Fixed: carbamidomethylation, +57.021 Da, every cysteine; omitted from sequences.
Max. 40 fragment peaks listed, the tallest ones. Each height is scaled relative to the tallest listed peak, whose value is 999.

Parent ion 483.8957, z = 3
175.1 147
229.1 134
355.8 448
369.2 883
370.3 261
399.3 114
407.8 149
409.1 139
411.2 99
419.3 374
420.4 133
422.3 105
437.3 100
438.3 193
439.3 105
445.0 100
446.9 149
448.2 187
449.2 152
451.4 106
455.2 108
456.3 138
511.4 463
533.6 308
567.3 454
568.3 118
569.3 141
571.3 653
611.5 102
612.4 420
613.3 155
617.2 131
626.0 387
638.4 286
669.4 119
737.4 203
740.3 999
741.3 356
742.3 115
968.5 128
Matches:
1. [Formyl]-SLHEMNPMLGHR [0.45]
2. S[Formyl]LHEMNPMLGHR [0.40]
The peaks do not settle the modification site.
Source protein: pyruvate, phosphate dikinase (TCDM_00696, V5BBD4)
Organism: Trypanosoma cruzi
Labelled peaks (top candidate): 175.1 (y1+), 229.1 (b2+), 355.8 (y6++), 369.2 (y3+), 370.3 (y3+ iso1), 419.3 (b7++), 611.5 (y10++), 613.3 (y5+), 638.4 (b11++), 740.3 (b6+), 741.3 (b6+ iso1), 968.5 (b8+)

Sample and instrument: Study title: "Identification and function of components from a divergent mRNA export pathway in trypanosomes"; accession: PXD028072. This one is from Trypanosoma cruzi Dm28c. The sample: strain: Dm28c; genotype: wild type. Enzyme: trypsin. Source instrument: LTQ Orbitrap XL ETD. Fragment tolerance: 0.5 m/z.